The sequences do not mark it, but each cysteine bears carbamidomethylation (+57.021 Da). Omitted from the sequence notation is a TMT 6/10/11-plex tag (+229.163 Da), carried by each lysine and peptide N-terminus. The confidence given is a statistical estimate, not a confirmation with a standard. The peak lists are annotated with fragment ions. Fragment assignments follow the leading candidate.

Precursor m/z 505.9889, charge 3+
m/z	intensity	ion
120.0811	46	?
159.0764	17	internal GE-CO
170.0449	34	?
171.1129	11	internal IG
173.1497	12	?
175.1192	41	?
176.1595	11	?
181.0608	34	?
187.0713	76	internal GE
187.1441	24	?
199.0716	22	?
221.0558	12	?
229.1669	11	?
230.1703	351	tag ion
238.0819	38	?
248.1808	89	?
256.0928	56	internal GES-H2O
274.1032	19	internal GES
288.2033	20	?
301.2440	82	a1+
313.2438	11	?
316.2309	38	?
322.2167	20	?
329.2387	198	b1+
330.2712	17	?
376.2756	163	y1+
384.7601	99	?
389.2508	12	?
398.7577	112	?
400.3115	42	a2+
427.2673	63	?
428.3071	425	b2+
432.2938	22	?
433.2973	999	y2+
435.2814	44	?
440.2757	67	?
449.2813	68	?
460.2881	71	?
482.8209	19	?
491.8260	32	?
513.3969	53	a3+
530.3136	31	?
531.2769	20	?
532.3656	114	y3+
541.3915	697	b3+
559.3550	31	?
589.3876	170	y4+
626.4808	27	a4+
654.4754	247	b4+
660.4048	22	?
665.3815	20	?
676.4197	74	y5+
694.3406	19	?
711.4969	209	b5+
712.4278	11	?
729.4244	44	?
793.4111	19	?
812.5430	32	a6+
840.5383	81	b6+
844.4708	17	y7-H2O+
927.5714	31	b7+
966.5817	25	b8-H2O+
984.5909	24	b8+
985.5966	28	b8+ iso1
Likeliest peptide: VVLIGESGVGK
Estimated confidence: 0.99
Also possible: nothing close
Mods: only the fixed ones | Monoisotopic mass: 1514.9438 Da | Bonds covered: 10 of 10 | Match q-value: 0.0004 | Protein: Ras-related protein Rab-25 (RAB25, P57735) | Location: 15-25

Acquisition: Species of origin: Homo sapiens. Digestion was done with trypsin. Spectra from Q Exactive, fragmentation method HCD.